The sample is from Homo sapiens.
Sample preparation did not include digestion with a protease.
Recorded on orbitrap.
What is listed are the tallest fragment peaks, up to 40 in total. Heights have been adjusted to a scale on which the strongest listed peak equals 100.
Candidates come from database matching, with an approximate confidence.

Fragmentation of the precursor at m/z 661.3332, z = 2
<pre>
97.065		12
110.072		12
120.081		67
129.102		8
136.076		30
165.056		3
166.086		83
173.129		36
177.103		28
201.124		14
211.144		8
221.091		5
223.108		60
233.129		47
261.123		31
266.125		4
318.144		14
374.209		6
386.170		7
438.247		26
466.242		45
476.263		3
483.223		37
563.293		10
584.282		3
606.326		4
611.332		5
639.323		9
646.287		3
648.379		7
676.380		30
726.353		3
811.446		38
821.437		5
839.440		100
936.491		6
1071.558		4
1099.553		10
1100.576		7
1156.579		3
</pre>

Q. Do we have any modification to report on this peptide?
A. Nope.

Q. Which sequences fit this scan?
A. SLAGHPLYPYGF, probability 0.99

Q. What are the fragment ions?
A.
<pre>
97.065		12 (unassigned)
110.072		12 (immonium H)
120.081		67 (immonium F)
129.102		8 (unassigned)
136.076		30 (immonium Y)
165.056		3 (unassigned)
166.086		83 (y1)
173.129		36 (a2)
177.103		28 (unassigned)
201.124		14 (b2)
211.144		8 (internal PL)
221.091		5 (internal YG)
223.108		60 (y2)
233.129		47 (internal YP-CO)
261.123		31 (internal YP)
266.125		4 (internal AGH)
318.144		14 (internal PYG)
374.209		6 (internal PLY)
386.170		7 (y3)
438.247		26 (a5)
466.242		45 (b5)
476.263		3 (unassigned)
483.223		37 (y4)
563.293		10 (b6)
584.282		3 (unassigned)
606.326		4 (unassigned)
611.332		5 (unassigned)
639.323		9 (unassigned)
646.287		3 (y5)
648.379		7 (a7)
676.380		30 (b7)
726.353		3 (unassigned)
811.446		38 (a8)
821.437		5 (b8-H2O)
839.440		100 (b8)
936.491		6 (b9)
1071.558		4 (a10)
1099.553		10 (b10)
1100.576		7 (unassigned)
1156.579		3 (b11)
</pre>

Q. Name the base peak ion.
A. The m/z 839.440 peak is b8, meaning the first 8 residues (SLAGHPLY), charge 1+.

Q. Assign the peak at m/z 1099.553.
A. You are looking at b10 at m/z 1099.553, which corresponds to the first 10 residues (SLAGHPLYPY), charge 1+.

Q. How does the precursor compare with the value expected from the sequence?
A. The calculated value is m/z 661.3324, and the resulting error is +1.2 ppm.

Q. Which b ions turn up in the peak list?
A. b2, b5, b6, b7, b8, b9, b10 and b11.